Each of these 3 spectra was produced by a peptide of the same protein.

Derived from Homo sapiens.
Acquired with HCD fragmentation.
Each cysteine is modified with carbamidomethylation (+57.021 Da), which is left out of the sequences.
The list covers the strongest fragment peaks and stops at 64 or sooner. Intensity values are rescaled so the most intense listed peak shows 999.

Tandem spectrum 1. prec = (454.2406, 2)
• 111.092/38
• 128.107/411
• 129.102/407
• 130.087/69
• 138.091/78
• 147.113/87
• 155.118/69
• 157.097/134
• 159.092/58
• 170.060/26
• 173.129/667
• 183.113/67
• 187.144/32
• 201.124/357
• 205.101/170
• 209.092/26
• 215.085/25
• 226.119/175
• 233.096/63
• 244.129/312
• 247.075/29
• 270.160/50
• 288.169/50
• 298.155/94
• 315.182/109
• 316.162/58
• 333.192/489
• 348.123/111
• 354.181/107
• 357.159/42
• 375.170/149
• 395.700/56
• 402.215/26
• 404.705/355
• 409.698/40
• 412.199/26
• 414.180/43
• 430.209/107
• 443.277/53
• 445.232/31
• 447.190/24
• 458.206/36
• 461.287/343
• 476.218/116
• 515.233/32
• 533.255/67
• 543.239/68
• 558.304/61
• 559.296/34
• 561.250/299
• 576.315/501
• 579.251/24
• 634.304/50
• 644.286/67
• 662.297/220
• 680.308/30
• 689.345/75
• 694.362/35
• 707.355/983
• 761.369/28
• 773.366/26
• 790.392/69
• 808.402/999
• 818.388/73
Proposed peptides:
- VTMDKWK | very high
Peak identities:
129.102 → y1-H2O
130.087 → y1-NH3
147.113 → y1
159.092 → immonium W
173.129 → a2
183.113 → b2-H2O
201.124 → b2
205.101 → int TM-CO
215.085 → int TM-H2O
233.096 → int TM
244.129 → int DK
247.075 → int MD
315.182 → y2-H2O
316.162 → y2-NH3
333.192 → y2
348.123 → int TMD
354.181 → y5^2+
375.170 → int MDK
395.700 → y6-H2O^2+
404.705 → y6^2+
430.209 → int DKW
443.277 → y3-H2O
445.232 → parent-H2O^2+
447.190 → b4
461.287 → y3
476.218 → int TMDK
558.304 → y4-H2O
561.250 → int MDKW
576.315 → y4
689.345 → y5-H2O
707.355 → y5
761.369 → b6
790.392 → y6-H2O
808.402 → y6

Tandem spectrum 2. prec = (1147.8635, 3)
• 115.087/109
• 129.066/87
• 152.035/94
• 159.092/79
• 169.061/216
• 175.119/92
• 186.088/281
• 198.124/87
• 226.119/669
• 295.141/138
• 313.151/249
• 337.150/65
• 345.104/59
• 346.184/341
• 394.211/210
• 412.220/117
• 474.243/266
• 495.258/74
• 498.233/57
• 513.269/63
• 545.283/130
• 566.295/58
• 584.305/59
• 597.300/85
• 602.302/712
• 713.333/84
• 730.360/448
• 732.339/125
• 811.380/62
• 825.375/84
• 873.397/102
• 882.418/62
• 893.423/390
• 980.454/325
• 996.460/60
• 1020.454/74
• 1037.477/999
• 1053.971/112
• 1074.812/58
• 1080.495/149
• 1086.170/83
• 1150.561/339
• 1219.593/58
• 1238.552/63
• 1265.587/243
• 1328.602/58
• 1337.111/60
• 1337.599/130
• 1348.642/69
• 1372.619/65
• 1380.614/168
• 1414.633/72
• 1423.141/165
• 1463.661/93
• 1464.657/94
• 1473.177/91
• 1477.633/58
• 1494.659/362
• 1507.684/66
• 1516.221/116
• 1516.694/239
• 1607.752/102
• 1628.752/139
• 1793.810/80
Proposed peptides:
- GQPQSVTASSDKAFEDWLNDDLGSYQGAQGNR | very high
Peak identities:
129.066 → int GA
159.092 → immonium W
169.061 → b2-NH3
175.119 → y1
186.088 → b2
198.124 → int QP-CO
226.119 → int QP
295.141 → int PQS-H2O
313.151 → int PQS
345.104 → int NDD
346.184 → y3
412.220 → int PQSV
474.243 → y4
498.233 → b5
513.269 → int PQSVT
545.283 → y5
584.305 → int PQSVTA
597.300 → b6
602.302 → y6
713.333 → y7-NH3
730.360 → y7
893.423 → y8
980.454 → y9
1020.454 → y10-NH3
1037.477 → y10
1086.170 → y30^3+
1150.561 → y11
1265.587 → y12
1372.619 → y25^2+
1380.614 → y13
1414.633 → y26-NH3^2+
1423.141 → y26^2+
1463.661 → y27-H2O^2+
1477.633 → y14-NH3
1494.659 → y14
1507.684 → y28-NH3^2+
1516.694 → b15-NH3
1607.752 → y15
1628.752 → y30^2+
1793.810 → y16

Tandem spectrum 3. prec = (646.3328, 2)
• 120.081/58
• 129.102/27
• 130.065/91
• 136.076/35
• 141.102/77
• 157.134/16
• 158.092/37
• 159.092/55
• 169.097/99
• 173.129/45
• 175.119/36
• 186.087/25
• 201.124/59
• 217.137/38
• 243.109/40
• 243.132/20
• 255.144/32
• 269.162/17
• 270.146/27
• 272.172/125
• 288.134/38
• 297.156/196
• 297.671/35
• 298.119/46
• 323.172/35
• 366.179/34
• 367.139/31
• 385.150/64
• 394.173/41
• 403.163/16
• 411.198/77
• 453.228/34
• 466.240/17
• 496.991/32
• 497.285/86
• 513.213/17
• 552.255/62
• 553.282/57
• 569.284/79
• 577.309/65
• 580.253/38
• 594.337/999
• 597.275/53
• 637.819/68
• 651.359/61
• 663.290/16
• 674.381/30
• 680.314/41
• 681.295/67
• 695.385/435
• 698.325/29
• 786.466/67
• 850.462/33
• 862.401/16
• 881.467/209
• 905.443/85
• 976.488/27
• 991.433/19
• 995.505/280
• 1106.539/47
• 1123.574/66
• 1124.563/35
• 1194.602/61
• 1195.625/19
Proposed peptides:
- PAQNWTPPQPR | very high
Peak identities:
141.102 → a2
158.092 → y1-NH3
159.092 → immonium W
169.097 → b2
175.119 → y1
243.109 → int QN
255.144 → y2-NH3
269.162 → a3
272.172 → y2
288.134 → int WT
297.156 → b3
297.671 → y5^2+
323.172 → int PPQ
394.173 → b4-NH3
411.198 → b4
497.285 → y4
553.282 → y9-H2O^2+
569.284 → a5
577.309 → y5-NH3
580.253 → b5-NH3
594.337 → y5
597.275 → b5
637.819 → parent-NH3^2+
680.314 → b6-H2O
681.295 → b6-NH3
695.385 → y6
698.325 → b6
881.467 → y7
995.505 → y8
1106.539 → y9-NH3
1123.574 → y9
1194.602 → y10

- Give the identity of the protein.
  ADP-ribosylation factor GTPase-activating protein 1 (ARFGAP1, Q8N6T3).

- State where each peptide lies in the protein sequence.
  VTMDKWK (62-68), PAQNWTPPQPR (130-140), GQPQSVTASSDKAFEDWLNDDLGSYQGAQGNR (151-182).

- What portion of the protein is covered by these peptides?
  50 of 406 residues; coverage 12%.